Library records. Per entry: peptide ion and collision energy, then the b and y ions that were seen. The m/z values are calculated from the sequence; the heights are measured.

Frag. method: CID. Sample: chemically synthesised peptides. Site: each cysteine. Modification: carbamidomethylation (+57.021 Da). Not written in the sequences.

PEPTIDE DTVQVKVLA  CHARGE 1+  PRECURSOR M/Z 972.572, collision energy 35
```
302.207(1) <y3+>
316.150(16) <b3+>
430.302(65) <y4+>
444.209(78) <b4+>
529.371(33) <y5+>
543.277(308) <b5+>
657.429(23) <y6+>
671.372(77) <b6+>
756.498(13) <y7+>
770.441(1000) <b7+>
857.545(76) <y8+>
883.525(789) <b8+>
```

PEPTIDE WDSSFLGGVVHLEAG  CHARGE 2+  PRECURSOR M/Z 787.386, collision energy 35
```
276.119(8) <y3+>
302.114(96) <b2+>
389.146(105) <b3+>
389.203(105) <y4+>
391.214(5) <y8++>
419.725(6) <y9++>
476.178(27) <b4+>
476.267(27) <y10++>
526.262(244) <y5+>
593.288(29) <b11++>
593.317(29) <y12++>
623.246(118) <b5+>
625.330(334) <y6+>
649.830(79) <b12++>
694.346(27) <y14++>
714.351(769) <b13++>
724.399(87) <y7+>
736.330(389) <b6+>
749.870(578) <b14++>
781.420(17) <y8+>
793.352(18) <b7+>
838.442(1000) <y9+>
850.373(35) <b8+>
949.441(119) <b9+>
951.526(533) <y10+>
1048.510(123) <b10+>
1098.594(181) <y11+>
1185.569(225) <b11+>
1185.626(225) <y12+>
1272.658(269) <y13+>
1298.653(101) <b12+>
1387.685(41) <y14+>
1427.695(45) <b13+>
```

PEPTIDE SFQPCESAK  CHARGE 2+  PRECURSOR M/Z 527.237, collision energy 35
```
218.150(6) <y2+>
235.108(111) <b2+>
297.631(5) <y5++>
305.182(20) <y3+>
346.158(6) <y6++>
363.166(146) <b3+>
410.187(247) <y7++>
434.225(21) <y4+>
460.219(10) <b4+>
594.255(15) <y5+>
620.250(8) <b5+>
691.308(1000) <y6+>
749.292(15) <b6+>
819.367(209) <y7+>
836.324(7) <b7+>
907.361(11) <b8+>
966.435(1) <y8+>
```

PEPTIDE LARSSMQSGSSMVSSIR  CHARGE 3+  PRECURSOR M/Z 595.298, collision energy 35
```
171.118(6) <b3++>
175.119(40) <y1+>
185.128(10) <b2+>
188.121(8) <y3++>
258.150(32) <b5++>
281.171(36) <y5++>
288.203(138) <y2+>
323.671(25) <b6++>
341.230(64) <b3+>
346.692(42) <y6++>
375.235(379) <y3+>
387.700(171) <b7++>
390.208(82) <y7++>
428.262(51) <b4+>
431.216(114) <b8++>
433.724(81) <y8++>
459.727(163) <b9++>
462.234(855) <y9++>
462.267(855) <y4+>
503.243(190) <b10++>
515.294(66) <b5+>
546.759(212) <b11++>
561.336(1000) <y5+>
612.279(227) <b12++>
635.300(57) <y12++>
646.334(109) <b6+>
661.813(416) <b13++>
678.816(54) <y13++>
692.376(366) <y6+>
705.329(326) <b14++>
722.332(42) <y14++>
748.845(145) <b15++>
774.393(138) <b7+>
779.408(251) <y7+>
800.383(135) <y15++>
805.387(77) <b16++>
835.901(98) <y16++>
861.425(95) <b8+>
866.440(111) <y8+>
918.446(53) <b9+>
923.461(82) <y9+>
1005.478(76) <b10+>
1010.494(73) <y10+>
1092.510(67) <b11+>
1223.551(6) <b12+>
```